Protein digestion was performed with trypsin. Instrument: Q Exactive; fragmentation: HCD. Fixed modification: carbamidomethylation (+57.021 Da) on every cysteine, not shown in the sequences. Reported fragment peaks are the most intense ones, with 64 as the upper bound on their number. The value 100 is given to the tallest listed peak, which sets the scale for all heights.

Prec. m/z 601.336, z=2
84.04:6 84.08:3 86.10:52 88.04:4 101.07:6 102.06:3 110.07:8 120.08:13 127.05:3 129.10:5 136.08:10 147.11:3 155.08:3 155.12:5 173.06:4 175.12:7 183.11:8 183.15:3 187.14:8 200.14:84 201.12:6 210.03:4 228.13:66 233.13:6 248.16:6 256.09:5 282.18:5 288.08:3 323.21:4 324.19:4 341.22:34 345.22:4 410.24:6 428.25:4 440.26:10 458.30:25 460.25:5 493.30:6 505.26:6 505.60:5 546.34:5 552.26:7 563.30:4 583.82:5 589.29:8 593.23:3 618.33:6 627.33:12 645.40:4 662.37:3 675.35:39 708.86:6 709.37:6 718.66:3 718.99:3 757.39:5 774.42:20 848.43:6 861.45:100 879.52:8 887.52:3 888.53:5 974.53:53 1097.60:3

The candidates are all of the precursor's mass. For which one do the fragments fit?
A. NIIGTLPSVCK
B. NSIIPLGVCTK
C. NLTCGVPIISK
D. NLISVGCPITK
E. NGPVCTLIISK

Option D. How many b and y ions does each candidate match? 5 for A, 4 for B, 3 for C, 11 for D and 1 for E.

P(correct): 99%
Assignments:
immonium K-NH3 84.08
immonium L/I 86.10
y1-H2O 129.10
y1 147.11
internal-IS-H2O 183.11
a2 200.14
internal-IS 201.12
b2 228.13
y2 248.16
b3-H2O 323.21
b3-NH3 324.19
b3 341.22
b4-H2O 410.24
b4 428.25
y4 458.30
y5 618.33
y6 675.35
y7-NH3 757.39
y7 774.42
y8 861.45
y9 974.53